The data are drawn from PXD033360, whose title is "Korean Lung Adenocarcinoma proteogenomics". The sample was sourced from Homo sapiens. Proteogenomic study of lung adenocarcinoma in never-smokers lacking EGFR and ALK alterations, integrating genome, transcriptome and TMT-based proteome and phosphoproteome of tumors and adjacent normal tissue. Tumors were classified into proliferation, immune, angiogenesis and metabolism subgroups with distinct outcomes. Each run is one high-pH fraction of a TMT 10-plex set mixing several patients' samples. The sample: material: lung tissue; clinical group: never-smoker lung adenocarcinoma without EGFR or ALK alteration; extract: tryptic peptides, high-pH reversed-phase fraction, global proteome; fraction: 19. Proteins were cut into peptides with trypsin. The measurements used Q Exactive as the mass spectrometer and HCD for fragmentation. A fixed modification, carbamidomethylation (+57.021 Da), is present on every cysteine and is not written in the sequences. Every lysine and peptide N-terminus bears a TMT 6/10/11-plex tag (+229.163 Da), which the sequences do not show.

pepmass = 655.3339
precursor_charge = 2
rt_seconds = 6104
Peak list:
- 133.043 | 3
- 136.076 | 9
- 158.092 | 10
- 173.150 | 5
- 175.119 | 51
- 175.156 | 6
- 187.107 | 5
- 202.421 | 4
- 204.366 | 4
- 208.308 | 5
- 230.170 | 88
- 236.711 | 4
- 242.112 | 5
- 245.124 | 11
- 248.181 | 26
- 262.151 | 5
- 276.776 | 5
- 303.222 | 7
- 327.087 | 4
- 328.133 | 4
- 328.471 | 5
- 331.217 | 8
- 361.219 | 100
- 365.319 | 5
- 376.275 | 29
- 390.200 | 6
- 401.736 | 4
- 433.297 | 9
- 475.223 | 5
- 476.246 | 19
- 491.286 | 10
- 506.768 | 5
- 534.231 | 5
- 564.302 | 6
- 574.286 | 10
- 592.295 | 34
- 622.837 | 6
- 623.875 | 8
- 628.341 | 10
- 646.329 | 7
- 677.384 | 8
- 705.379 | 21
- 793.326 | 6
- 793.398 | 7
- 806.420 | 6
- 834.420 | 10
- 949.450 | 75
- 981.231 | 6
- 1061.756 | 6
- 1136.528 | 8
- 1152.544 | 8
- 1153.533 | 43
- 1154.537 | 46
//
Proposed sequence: TCTIEDVSR (almost certain)
PTMs: only the fixed ones | Calculated mass: 1308.6547 Da | Precursor mass error: -1.1 ppm | Matched intensity: 60% | Backbone bonds with an ion: 7 of 8 | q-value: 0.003 | Protein's organism: Homo sapiens | Observed mass: 1308.653 Da | Residues whose order the peaks leave open: C2-T3
Fragment assignments: 361.219 (y3), 230.170 (tag ion), 949.450 (b6), 175.119 (y1), 592.295 (b3), 705.379 (b4), 476.246 (y4), 245.124 (y2-NH3), 834.420 (b5), 158.092 (y1-NH3), 574.286 (b3-H2O), 677.384 (a4), 331.217 (b1), 646.329 (parent-H2O^2), 303.222 (a1), 564.302 (a3), 262.151 (y2), 187.107 (int VS), 133.043 (C(cam) immonium)